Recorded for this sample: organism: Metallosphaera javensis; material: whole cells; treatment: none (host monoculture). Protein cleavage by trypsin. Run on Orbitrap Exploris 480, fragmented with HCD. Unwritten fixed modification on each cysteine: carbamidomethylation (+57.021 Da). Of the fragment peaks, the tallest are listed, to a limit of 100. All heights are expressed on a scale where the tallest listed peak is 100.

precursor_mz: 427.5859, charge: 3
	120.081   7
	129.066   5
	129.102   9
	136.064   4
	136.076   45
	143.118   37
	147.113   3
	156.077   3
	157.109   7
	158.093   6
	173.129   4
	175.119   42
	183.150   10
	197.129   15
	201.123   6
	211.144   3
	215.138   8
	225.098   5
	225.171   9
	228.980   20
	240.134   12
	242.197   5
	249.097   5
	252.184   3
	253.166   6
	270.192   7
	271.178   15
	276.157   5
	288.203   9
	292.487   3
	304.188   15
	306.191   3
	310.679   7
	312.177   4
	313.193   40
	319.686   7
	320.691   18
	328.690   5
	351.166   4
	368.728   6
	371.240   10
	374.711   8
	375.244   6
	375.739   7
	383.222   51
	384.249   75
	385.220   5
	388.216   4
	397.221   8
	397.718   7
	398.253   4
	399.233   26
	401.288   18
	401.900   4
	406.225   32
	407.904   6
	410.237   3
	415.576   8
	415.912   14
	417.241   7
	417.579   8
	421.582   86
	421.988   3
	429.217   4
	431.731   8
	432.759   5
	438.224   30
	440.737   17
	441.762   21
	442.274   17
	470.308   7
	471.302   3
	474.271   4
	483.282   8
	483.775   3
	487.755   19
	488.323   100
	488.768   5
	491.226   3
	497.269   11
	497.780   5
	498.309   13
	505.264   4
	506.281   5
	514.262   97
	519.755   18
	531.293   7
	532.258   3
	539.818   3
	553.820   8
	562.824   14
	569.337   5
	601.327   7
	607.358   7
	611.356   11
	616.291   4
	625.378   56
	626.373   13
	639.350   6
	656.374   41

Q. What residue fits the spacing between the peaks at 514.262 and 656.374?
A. The interval measures 142.112 and matches lysine (K) with methylation, residue mass 142.111.

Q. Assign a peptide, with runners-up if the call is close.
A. RIEDK[Methyl]HSILR
ID confidence: good, 90%
Next best: -

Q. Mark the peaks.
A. 157.109 y1-H2O; 158.093 y1-NH3; 173.129 internal-SI-CO; 175.119 y1; 201.123 internal-SI; 225.098 internal-HS; 242.197 a2; 252.184 b2-H2O; 253.166 b2-NH3; 270.192 b2; 271.178 y2-NH3; 288.203 y2; 304.188 y5-H2O++; 313.193 y5++; 319.686 b5-H2O++; 328.690 b5++; 371.240 a3; 375.244 y6-H2O++; 375.739 y6-NH3++; 384.249 y6++; 388.216 b6-H2O++; 397.221 b6++; 399.233 b3; 401.288 y3; 421.582 parent-H2O+++; 431.731 b7-H2O++; 432.759 y7-H2O++; 440.737 b7++; 441.762 y7++; 470.308 y4-H2O; 488.323 y4; 488.768 b8-NH3++; 506.281 y8++; 514.262 b4; 553.820 b9++; 562.824 y9++; 625.378 y5; 639.350 b5-NH3; 656.374 b5

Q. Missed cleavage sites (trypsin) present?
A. 1 found, after R1.